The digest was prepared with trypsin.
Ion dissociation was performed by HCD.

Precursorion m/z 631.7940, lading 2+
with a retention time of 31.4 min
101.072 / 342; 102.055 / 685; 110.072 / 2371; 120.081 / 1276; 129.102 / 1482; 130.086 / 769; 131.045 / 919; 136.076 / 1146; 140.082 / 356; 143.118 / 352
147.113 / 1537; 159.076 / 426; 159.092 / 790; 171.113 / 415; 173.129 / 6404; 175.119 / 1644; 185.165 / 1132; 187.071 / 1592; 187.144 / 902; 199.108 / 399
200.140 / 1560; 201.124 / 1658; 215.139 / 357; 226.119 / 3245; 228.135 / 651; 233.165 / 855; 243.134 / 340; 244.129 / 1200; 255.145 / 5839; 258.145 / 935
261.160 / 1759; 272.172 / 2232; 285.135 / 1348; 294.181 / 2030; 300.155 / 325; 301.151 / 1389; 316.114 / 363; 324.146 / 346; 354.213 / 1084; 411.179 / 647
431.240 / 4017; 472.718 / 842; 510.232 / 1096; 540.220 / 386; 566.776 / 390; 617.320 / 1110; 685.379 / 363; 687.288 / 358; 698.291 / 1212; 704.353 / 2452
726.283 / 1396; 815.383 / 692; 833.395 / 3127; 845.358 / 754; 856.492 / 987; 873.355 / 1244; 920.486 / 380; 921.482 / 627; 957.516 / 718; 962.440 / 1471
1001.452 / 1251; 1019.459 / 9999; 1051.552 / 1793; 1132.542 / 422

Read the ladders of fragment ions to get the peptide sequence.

The precursor m/z of 631.7940 at charge 2+ translates to a neutral mass of 1261.573 Da.

y ladder from the C-terminus, baseline water + proton = 19.018:
y1 147.113: +128.095 = K
y2 294.181: +147.068 = F
y3 431.240: +137.059 = H
y4 617.320: +186.080 = W
y5 704.353: +87.033 = S
y6 833.395: +129.042 = E
y7 962.440: +129.045 = E
y8 1019.459: +57.019 = G
y9 1132.542: +113.083 = L/I
From the end of the y ladder to the whole peptide (MH+): 130.04 = S with the terminal +43.01

Start at 1.007 (a proton) and follow the b series from the N-terminus:
b1 131.045: +130.038 = S with the terminal +43.01
b2 244.129: +113.084 = L/I
b3 301.151: +57.022 = G

The spectrum matches [+43.0058]-SLGEESWHFK, whose calculated mass is 1261.573 Da. The steps do not tell L from I, so the letters chosen there are not shown by the ladders.

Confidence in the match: fairly high, 90%
Labelled peaks:
imm. E 102.055
imm. H 110.072
imm. F 120.081
y1-H2O 129.102
y1-NH3 130.086
b1 131.045
internal LG-CO 143.118
y1 147.113
internal GE-CO 159.076
imm. W 159.092
internal LG 171.113
internal GE 187.071
b2-H2O 226.119
b2 244.129
internal HF 285.135
y2 294.181
internal LGE 300.155
b3 301.151
internal GEE 316.114
internal WH 324.146
internal SWH 411.179
y3 431.240
y7-H2O++ 472.718
y8++ 510.232
internal ESWH 540.220
y9++ 566.776
y4 617.320
y5 704.353
y6-H2O 815.383
y6 833.395
y7 962.440
y8-H2O 1001.452
y8 1019.459
y9 1132.542